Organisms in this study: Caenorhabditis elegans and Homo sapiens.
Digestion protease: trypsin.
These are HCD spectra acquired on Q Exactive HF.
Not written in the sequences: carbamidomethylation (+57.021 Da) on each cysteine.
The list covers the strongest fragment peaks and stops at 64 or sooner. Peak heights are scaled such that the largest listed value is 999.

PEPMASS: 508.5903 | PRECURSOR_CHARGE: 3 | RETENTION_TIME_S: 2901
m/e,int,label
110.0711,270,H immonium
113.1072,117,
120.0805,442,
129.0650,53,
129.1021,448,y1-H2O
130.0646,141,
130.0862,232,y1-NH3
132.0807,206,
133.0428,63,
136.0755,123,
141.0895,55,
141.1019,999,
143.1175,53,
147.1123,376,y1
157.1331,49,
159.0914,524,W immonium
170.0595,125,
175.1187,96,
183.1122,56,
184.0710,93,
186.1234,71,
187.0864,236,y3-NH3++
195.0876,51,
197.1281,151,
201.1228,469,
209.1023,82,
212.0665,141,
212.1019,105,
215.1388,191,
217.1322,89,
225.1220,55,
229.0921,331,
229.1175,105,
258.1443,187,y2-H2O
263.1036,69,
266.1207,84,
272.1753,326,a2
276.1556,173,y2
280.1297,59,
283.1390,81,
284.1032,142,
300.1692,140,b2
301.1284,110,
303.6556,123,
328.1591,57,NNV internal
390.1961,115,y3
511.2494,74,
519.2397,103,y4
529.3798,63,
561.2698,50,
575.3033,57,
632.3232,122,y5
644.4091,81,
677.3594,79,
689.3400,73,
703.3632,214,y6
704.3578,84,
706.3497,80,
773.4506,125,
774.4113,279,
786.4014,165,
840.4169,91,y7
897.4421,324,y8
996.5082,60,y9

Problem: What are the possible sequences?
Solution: LWNNVGHALENEK (secure, 98%)

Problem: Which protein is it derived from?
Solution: Protein O-mannosyl-transferase TMTC3 (TMTC3, Q6ZXV5, Homo sapiens), residues 448 to 460.

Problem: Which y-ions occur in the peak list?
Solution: y1, y2, y3, y4, y5, y6, y7, y8 and y9.

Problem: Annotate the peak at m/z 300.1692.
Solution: The m/z 300.1692 peak is b2, meaning the first 2 residues (LW), charge 1+.